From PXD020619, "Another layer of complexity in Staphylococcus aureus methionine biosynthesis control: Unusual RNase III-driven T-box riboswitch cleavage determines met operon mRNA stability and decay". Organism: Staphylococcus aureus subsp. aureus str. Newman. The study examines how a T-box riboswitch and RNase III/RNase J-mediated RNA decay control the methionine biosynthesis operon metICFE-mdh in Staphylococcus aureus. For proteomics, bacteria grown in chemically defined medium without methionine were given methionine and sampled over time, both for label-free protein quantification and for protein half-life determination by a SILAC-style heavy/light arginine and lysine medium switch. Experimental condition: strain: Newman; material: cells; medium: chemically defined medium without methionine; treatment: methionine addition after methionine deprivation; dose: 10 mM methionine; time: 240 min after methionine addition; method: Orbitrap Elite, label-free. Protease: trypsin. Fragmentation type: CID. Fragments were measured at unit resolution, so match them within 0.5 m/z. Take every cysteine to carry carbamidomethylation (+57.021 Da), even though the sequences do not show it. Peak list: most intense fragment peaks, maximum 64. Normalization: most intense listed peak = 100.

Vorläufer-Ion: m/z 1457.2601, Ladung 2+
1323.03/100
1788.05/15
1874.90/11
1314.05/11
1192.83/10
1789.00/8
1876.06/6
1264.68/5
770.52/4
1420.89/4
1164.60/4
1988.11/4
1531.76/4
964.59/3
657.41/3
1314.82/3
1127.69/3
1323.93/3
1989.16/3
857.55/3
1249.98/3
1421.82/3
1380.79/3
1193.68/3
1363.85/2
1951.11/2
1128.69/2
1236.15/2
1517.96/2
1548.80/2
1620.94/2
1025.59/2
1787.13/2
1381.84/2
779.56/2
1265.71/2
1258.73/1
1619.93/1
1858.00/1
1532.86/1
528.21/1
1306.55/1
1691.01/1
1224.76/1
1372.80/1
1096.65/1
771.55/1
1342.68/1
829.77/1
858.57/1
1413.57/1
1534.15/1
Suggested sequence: no peptide assigned
Observed mass: 2912.506 Da